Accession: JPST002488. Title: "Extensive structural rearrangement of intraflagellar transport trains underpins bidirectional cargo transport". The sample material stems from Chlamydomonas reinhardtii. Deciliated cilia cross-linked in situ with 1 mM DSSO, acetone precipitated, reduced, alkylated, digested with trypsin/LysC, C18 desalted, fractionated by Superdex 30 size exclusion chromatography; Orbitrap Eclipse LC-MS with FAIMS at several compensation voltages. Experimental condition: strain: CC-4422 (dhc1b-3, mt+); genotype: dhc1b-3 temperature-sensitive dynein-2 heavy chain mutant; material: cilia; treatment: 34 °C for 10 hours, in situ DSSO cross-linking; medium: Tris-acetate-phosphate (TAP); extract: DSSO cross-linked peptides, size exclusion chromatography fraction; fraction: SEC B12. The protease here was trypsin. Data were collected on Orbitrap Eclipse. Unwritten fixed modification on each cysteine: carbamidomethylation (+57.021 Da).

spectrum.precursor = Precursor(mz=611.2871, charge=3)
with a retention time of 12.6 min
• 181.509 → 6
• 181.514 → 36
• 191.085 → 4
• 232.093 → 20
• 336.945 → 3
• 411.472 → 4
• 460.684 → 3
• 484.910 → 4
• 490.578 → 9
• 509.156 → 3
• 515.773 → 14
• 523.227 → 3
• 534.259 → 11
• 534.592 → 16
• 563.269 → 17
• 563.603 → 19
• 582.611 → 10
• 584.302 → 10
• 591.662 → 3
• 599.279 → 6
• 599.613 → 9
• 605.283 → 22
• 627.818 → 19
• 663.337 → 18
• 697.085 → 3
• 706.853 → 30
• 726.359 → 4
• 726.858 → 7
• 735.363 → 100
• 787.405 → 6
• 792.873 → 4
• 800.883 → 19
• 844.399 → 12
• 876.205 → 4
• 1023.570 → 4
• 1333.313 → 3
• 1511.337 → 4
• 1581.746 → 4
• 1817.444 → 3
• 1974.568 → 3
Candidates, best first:
1. SGSMGSASHSRPGSAAASAR - 0.90
Modifications: none | Molecular formula: C70H118N28O28S | Calculated mass: 1830.8391 Da | Precursor mass error: +0.2 ppm | Matched intensity: 71% | Bonds covered: 9 of 19 | Taxon: Chlamydomonas reinhardtii
Assigned peaks:
232.093	b3
515.773	y11^2
523.227	b11^2
534.259	y17^3
534.592	y17^3 iso1
563.269	y18^3
563.603	y18^3 iso1
584.302	y12^2
605.283	parent-H2O^3
627.818	y13^2
663.337	y14^2
706.853	y15^2
726.359	y16-H2O^2
735.363	y16^2
787.405	y9
800.883	y17^2
844.399	y18^2